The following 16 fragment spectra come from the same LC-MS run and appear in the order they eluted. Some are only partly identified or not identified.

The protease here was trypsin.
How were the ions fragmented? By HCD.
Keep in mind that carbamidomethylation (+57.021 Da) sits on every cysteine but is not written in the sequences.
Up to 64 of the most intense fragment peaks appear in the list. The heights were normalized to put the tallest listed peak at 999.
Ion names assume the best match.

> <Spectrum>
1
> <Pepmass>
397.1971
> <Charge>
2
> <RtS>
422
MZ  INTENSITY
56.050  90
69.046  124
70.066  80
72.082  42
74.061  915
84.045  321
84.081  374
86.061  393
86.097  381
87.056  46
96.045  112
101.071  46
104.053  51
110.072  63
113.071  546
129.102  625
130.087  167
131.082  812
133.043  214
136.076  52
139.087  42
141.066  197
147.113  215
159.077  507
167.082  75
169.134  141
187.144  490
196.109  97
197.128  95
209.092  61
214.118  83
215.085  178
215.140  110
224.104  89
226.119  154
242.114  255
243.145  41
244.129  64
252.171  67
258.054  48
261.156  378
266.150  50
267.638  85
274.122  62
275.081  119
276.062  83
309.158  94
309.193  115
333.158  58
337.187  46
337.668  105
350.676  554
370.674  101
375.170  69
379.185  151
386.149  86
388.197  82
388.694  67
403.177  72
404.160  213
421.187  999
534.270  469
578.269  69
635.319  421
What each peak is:
| m/z | ion |
|---|---|
| 421.19 | y3 |
| 74.06 | immonium T |
| 131.08 | a2 |
| 129.10 | y1-H2O |
| 159.08 | b2 |
| 187.14 | int TI-CO |
| 534.27 | y4 |
| 635.32 | y5 |
| 86.10 | immonium L/I |
| 261.16 | y2 |
| 84.08 | immonium K-NH3 |
| 242.11 | b3-H2O |
| 147.11 | y1 |
| 133.04 | immonium C(cam) |
| 404.16 | y3-NH3 |
| 141.07 | b2-H2O |
| 130.09 | y1-NH3 |
| 275.08 | int CN |
| 215.14 | int TI |
| 197.13 | int TI-H2O |
| 309.16 | y5-H2O++ |
| 267.64 | y4++ |
| 388.20 | precursor-H2O++ |
| 403.18 | y3-H2O |
| 375.17 | int TIC |
| 244.13 | y2-NH3 |
| 274.12 | int IC |
| 87.06 | immonium N |
| 243.15 | y2-H2O |
Proposed peptides:
1) GTTICNK: probable, 95%

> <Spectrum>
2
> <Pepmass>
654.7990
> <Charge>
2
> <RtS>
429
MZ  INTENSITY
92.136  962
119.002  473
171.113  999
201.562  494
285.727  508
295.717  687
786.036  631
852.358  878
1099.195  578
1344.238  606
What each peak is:
| m/z | ion |
|---|---|
| 171.11 | b2 |
| 852.36 | y8 |
Proposed peptides:
1) AVATNSEGSDETK: uncertain, 60%
2) something unlisted: uncertain, 40%

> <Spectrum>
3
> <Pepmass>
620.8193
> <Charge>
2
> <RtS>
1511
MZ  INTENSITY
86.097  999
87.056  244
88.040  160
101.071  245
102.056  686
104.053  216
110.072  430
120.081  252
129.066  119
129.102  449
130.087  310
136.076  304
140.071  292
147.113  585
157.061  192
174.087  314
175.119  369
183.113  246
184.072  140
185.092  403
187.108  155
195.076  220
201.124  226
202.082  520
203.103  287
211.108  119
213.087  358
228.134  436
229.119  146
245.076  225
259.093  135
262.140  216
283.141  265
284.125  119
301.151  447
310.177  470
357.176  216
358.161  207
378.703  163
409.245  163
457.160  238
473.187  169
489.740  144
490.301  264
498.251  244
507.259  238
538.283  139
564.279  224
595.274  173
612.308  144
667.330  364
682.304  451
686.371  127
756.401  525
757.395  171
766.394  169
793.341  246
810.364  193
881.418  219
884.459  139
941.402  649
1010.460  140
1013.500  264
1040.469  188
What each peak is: -
Proposed peptides: no reliable match

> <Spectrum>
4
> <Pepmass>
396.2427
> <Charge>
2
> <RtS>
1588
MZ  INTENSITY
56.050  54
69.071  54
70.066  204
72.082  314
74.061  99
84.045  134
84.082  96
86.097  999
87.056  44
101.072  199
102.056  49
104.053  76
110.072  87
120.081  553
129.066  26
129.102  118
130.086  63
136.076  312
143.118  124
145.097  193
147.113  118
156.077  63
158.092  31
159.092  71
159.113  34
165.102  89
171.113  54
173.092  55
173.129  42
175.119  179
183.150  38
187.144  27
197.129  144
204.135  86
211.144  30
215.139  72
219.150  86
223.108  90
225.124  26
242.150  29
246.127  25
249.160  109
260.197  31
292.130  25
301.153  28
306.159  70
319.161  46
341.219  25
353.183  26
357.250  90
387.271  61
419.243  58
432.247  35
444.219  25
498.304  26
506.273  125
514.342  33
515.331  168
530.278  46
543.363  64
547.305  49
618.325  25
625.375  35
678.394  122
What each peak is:
| m/z | ion |
|---|---|
| 86.10 | immonium L/I |
| 136.08 | immonium Y |
| 175.12 | y1 |
| 515.33 | y5 |
| 678.39 | y6 |
| 249.16 | a2 |
| 158.09 | y1-NH3 |
| 498.30 | y5-NH3 |
| 341.22 | int ILGG |
Proposed peptides:
1) IYILGGR: uncertain, 55%
2) something unlisted: uncertain, 45%

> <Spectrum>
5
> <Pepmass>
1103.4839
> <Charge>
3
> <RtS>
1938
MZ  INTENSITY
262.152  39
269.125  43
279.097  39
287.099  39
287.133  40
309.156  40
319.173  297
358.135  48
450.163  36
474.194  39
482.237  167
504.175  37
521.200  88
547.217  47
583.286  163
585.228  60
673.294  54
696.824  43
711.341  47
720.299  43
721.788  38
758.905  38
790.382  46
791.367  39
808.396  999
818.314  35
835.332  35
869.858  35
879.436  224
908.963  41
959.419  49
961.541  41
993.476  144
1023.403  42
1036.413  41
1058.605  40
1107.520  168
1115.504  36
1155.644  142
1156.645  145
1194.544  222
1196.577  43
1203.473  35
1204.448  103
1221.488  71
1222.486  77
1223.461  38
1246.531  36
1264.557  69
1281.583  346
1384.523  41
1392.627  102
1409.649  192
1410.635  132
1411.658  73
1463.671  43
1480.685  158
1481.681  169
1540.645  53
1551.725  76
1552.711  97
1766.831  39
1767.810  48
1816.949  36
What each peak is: -
Proposed peptides: no reliable match

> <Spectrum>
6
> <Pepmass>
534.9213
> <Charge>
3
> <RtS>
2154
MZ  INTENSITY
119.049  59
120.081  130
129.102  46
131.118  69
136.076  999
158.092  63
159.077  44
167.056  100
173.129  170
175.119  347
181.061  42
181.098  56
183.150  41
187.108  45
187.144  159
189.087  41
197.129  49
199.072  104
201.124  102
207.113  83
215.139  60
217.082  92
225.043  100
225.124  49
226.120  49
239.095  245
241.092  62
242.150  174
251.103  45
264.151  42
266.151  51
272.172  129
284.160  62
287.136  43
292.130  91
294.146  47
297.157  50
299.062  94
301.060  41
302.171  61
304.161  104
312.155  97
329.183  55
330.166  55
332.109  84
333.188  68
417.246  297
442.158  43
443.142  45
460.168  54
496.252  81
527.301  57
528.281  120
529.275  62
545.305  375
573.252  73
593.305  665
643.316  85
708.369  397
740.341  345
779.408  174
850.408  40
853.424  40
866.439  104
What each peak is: -
Proposed peptides: no peptide assigned
Seems to contain ions of: IQSEDYSAYQIER, 3+, precursor 534.59. Ions: y1 175.12, b2 242.15, y2 304.16, b3 329.18, y3 417.25, y4 545.31, b5 573.25, y5 708.37, y6 779.41, y7 866.44

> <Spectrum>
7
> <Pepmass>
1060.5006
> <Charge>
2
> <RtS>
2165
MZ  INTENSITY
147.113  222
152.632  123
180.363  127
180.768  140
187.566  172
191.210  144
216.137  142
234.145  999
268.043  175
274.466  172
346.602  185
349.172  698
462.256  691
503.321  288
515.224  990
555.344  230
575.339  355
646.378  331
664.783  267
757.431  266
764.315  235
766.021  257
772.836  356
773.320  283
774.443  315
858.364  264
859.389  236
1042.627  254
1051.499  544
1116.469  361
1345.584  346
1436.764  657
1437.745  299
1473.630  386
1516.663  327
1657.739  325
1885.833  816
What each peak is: -
Proposed peptides: unassigned

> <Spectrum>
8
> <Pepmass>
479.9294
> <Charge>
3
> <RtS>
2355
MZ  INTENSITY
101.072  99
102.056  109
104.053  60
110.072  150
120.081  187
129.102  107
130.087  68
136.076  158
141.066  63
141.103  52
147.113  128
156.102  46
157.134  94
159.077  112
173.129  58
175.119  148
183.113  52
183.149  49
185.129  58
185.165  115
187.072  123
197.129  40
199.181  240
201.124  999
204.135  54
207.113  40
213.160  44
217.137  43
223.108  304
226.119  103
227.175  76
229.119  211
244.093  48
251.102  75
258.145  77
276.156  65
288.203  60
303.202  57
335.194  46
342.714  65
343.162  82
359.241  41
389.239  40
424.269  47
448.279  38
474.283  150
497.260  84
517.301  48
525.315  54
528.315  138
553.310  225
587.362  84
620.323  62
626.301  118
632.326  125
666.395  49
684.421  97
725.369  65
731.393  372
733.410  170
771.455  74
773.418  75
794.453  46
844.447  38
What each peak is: -
Proposed peptides: unknown

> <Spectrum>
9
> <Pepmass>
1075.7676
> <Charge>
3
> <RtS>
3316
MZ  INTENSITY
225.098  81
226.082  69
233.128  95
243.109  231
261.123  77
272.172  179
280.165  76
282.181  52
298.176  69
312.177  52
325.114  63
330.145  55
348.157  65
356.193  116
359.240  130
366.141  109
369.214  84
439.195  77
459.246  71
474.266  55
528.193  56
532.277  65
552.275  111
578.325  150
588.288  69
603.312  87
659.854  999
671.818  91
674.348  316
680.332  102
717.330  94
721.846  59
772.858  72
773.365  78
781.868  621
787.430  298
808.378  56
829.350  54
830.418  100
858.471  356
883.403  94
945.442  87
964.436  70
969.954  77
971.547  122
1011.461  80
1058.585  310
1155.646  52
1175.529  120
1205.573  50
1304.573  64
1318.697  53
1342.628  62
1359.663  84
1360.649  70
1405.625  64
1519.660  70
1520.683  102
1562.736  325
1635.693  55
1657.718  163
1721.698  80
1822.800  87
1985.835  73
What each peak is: -
Proposed peptides: not identified

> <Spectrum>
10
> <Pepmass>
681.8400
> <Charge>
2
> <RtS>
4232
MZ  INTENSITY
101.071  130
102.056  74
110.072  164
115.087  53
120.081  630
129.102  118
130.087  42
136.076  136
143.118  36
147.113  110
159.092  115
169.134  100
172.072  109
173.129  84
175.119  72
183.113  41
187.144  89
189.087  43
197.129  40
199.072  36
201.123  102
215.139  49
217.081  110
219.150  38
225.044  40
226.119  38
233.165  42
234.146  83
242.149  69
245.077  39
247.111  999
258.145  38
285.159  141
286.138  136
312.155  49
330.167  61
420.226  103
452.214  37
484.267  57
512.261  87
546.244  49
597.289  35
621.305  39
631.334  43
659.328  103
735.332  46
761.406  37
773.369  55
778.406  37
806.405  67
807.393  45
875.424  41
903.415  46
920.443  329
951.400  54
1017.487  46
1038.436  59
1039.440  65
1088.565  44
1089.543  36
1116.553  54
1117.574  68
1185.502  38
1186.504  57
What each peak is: -
Proposed peptides: unassigned
Seems to contain ions of: NGLISEIQFSSEDAEWSK, 3+, precursor 680.66. Ions: y1 147.11, b2 172.07, y2 234.15, y3 420.23, y6 735.33, y8 951.40, y9 1038.44, y10 1185.50

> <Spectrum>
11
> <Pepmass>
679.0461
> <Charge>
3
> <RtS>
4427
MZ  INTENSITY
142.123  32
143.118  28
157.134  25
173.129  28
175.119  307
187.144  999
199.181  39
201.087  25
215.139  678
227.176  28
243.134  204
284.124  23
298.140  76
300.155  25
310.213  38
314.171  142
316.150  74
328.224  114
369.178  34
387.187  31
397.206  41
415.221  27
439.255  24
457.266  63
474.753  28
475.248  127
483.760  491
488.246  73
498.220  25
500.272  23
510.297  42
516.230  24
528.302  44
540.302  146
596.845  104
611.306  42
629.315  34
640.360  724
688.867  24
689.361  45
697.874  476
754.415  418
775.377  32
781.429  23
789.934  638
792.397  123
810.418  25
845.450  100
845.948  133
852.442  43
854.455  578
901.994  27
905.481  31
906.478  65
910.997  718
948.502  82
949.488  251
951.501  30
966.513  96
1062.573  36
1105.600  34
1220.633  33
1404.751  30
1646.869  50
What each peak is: -
Proposed peptides: unassigned

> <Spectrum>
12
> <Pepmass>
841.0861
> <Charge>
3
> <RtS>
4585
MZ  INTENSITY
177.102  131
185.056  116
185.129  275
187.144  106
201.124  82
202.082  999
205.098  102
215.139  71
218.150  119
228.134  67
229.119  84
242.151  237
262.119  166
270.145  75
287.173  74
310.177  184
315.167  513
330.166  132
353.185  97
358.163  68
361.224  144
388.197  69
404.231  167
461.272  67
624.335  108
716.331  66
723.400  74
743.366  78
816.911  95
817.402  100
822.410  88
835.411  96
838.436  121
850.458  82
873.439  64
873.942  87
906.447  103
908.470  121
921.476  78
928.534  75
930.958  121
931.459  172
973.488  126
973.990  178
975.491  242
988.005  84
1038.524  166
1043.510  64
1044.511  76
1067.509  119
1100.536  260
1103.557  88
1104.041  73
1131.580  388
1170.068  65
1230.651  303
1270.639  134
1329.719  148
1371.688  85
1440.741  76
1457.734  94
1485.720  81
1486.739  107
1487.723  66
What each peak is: -
Proposed peptides: unassigned

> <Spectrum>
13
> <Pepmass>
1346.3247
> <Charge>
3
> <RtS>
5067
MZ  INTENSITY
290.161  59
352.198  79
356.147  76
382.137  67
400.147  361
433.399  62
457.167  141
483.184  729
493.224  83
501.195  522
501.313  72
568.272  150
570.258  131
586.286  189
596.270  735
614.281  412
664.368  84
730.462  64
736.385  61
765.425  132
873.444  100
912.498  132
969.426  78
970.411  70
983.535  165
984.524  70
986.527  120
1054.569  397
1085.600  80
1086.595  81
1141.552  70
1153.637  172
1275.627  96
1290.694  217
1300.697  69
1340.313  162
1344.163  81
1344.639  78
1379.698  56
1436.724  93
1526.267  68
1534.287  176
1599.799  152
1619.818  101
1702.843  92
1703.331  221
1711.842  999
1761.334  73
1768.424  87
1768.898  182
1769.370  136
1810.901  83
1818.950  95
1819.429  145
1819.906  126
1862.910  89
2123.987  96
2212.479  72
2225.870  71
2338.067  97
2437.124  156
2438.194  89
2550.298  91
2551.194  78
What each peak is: -
Proposed peptides: unknown
Seems to contain ions of: MMHTIPEEPVLAHIVSQMENESNQHVAAFTYNVLR, 3+, precursor 1345.99. Ions: b3 400.15, b4 501.20, y4 501.31, b5 614.28, y6 765.43, y7 912.50, y8 983.54, y9 1054.57, y10 1153.64, y11 1290.69, b14 1599.80, y14 1619.82, y16 1862.91

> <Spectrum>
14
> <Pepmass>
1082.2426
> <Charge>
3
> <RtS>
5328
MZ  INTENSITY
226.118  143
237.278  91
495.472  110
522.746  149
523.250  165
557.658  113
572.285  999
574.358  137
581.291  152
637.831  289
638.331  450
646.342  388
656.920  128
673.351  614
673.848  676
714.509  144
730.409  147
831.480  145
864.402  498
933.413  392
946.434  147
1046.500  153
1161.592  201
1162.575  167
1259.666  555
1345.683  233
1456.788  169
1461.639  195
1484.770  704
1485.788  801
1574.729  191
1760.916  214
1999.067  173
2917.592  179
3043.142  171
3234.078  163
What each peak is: -
Proposed peptides: not identified

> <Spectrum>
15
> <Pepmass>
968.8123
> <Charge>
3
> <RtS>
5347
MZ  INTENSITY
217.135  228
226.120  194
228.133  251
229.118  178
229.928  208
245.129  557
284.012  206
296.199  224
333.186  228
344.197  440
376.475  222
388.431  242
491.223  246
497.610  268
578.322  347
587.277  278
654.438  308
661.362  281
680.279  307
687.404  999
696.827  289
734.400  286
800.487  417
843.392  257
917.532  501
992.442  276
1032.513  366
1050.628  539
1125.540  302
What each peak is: -
Proposed peptides: no peptide assigned

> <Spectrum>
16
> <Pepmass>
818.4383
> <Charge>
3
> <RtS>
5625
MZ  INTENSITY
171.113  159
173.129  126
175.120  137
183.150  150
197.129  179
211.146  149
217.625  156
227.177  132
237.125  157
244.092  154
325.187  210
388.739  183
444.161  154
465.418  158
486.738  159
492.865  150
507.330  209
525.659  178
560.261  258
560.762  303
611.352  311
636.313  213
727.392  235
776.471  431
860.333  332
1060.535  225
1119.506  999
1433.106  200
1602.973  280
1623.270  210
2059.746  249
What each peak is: -
Proposed peptides: unknown